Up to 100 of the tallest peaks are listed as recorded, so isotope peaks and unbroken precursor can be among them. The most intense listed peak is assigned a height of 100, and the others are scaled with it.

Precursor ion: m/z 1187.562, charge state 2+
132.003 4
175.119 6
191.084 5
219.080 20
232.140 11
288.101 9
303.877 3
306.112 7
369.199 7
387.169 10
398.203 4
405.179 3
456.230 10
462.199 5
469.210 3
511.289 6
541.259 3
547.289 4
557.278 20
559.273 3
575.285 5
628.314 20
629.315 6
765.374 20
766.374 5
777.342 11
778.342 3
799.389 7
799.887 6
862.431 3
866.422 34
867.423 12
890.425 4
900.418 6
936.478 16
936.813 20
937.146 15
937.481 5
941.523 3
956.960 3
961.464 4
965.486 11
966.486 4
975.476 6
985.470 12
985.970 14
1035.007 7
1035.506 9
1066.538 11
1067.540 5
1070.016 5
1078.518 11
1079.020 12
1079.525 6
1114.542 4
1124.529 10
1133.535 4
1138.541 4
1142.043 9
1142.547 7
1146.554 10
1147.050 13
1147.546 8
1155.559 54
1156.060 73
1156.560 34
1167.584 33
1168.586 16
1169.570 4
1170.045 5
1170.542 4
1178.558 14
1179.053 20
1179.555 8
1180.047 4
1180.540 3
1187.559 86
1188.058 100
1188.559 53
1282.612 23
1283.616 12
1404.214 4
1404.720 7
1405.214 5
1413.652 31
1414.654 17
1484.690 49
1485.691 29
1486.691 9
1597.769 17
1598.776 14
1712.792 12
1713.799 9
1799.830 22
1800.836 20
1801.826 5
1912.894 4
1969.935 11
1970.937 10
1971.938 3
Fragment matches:
m/z 1188.058: parent++ M+1
m/z 1187.559: parent++
m/z 1156.060: parent-CH4SO++ M+1
m/z 1155.559: parent-CH4SO++
m/z 1188.559: parent++ M+2
m/z 1484.690: y14
m/z 866.422: y8
m/z 1156.560: parent-CH4SO++ M+2
m/z 1167.584: y11
m/z 1413.652: y13
m/z 1485.691: y14 M+1
m/z 1282.612: y12
m/z 1799.830: y17
m/z 557.278: y5
m/z 1800.836: y17 M+1
m/z 1179.053: parent-H2O++ M+1
m/z 628.314: y6
m/z 219.080: b2
m/z 765.374: y7
m/z 1414.654: y13 M+1
m/z 1597.769: y15
m/z 1168.586: y11 M+1
m/z 1178.558: parent-H2O++
m/z 1598.776: y15 M+1
m/z 985.970: y19++ M+1
m/z 1079.020: y21++ M+1
m/z 985.470: y19++
m/z 867.423: y8 M+1
m/z 1283.616: y12 M+1
m/z 1712.792: y16
m/z 1078.518: y21++
m/z 1066.538: y10
m/z 965.486: y9
m/z 232.140: y2
m/z 777.342: b8
m/z 1969.935: y19
m/z 456.230: y4
m/z 387.169: b4-H2O
m/z 1970.937: y19 M+1
m/z 1035.506: y20++ M+1
m/z 288.101: b3-H2O
m/z 1713.799: y16 M+1
m/z 1486.691: y14 M+2
m/z 1179.555: parent-H2O++ M+2
m/z 369.199: y3
m/z 306.112: b3
m/z 1035.007: y20++
m/z 799.389: y15++
m/z 799.887: y15++ M+1
m/z 900.418: y17++
m/z 511.289: b6-CH4SO
m/z 175.119: y1
m/z 1079.525: y21++ M+2
m/z 629.315: y6 M+1
m/z 575.285: b6
m/z 1070.016: y21-NH3++
m/z 462.199: b5
m/z 1801.826: y17 M+2
m/z 766.374: y7 M+1
m/z 191.084: a2
m/z 1067.540: y10 M+1
m/z 890.425: b9
m/z 961.464: b10
m/z 1180.047: parent-H2O++ M+3
m/z 398.203: b5-CH4SO
m/z 966.486: y9 M+1
m/z 547.289: a6
m/z 956.960: y18++
m/z 778.342: b8 M+1
m/z 405.179: b4
m/z 1971.938: y19 M+2
m/z 862.431: a9
Proposed peptide: M[Oxidation]ASVGLSDIAMDTTVTHATSHGR (near certain)
Mods: oxidation on M1
Chemical formula: C96H160N30O36S2
Theoretical neutral mass: 2373.1053 Da
Bond coverage: 21 of 22
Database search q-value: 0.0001
Protein: Basement membrane-specific heparan sulfate proteoglycan core protein (HSPG2, P98160)
Protein positions: 702-724
Neutral mass: 2373.109 Da
Residues whose order the peaks leave open: M1-A2

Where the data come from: The sample is from Homo sapiens. Sample details: material: right atrium biopsy; clinical group: mitral valve regurgitation; fraction: 8. Protease used: trypsin. Which instrument and fragmentation? Q Exactive and HCD.